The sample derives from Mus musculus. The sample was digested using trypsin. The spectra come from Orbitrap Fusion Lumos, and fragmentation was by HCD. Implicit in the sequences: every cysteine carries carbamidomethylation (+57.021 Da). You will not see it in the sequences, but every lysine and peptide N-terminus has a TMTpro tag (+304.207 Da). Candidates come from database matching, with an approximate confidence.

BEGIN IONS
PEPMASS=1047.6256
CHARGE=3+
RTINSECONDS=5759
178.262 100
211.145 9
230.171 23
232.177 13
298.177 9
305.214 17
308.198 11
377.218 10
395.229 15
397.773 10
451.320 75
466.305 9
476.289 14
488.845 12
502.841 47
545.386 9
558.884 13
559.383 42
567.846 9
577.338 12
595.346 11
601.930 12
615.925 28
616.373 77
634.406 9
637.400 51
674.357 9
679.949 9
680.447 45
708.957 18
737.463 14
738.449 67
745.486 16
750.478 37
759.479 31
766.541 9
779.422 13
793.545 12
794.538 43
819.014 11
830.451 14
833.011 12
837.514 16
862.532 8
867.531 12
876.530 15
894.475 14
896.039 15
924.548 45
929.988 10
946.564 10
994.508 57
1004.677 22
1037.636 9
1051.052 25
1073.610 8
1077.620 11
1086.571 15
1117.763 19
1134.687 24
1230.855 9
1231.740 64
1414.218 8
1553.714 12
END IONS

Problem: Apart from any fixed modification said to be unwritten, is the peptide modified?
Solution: None to report.

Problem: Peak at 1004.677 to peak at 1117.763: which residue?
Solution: The spacing of 113.086 matches leucine or isoleucine (L/I), whose residue mass is 113.084.

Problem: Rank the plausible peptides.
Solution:
1. GKPLILEGTFSGTPPISVTWK (confidence 0.99)

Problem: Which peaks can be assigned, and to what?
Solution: 616.373 y8++; 451.320 y1; 738.449 y3; 1231.740 y8; 637.400 y2; 502.841 b4++; 680.447 b7++; 924.548 y5; 794.538 b2; 559.383 b5++; 750.478 b9-H2O++; 759.479 b9++; 615.925 b6++; 1134.687 y7; 1004.677 b4; 1117.763 b5; 708.957 b8++; 305.214 whole tag; 837.514 y4; 876.530 b11++; 395.229 int(PPIS); 896.039 b12-H2O++; 833.011 b10++; 867.531 b11-H2O++; 308.198 int(PPI); 595.346 int(PPISVT); 397.773 b2++; 946.564 b13-H2O++; 211.145 int(PL); 298.177 int(PIS); 567.846 y7++; 766.541 a2; 1037.636 y6

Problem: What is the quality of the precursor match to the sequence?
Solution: A theoretical m/z of 1047.6228 puts the error at +2.6 ppm.

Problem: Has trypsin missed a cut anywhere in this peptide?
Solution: None present.

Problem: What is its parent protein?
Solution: Titin (Ttn, A2ASS6), residues 8770 to 8790.